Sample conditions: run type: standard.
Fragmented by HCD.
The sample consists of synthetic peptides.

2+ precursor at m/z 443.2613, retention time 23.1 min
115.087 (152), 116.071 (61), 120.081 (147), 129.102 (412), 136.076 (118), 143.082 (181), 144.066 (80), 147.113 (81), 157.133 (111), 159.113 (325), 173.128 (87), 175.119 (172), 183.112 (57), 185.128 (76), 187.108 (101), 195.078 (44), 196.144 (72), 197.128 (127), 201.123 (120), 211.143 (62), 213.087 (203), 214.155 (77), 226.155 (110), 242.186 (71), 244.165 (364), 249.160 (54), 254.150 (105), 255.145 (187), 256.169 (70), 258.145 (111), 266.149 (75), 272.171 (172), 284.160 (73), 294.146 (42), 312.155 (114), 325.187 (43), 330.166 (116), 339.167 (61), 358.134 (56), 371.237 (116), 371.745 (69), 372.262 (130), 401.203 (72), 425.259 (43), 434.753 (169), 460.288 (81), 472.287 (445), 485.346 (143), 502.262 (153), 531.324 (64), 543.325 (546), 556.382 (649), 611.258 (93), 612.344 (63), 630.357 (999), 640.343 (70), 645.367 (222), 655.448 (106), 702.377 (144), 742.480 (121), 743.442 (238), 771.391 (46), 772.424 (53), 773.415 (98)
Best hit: AALSATVPR 0.99
PTMs: none; Calculated mass: 884.5080 Da; Backbone bonds with an ion: 7 of 8; Neutral mass: 884.508 Da
Ion assignments: a2 115.087, b2 143.082, y1 175.119, y2-NH3 255.145, y2 272.171, b4-H2O 325.187, y3 371.237, y4 472.287, y5 543.325, y6-H2O 612.344, y6 630.357, y7 743.442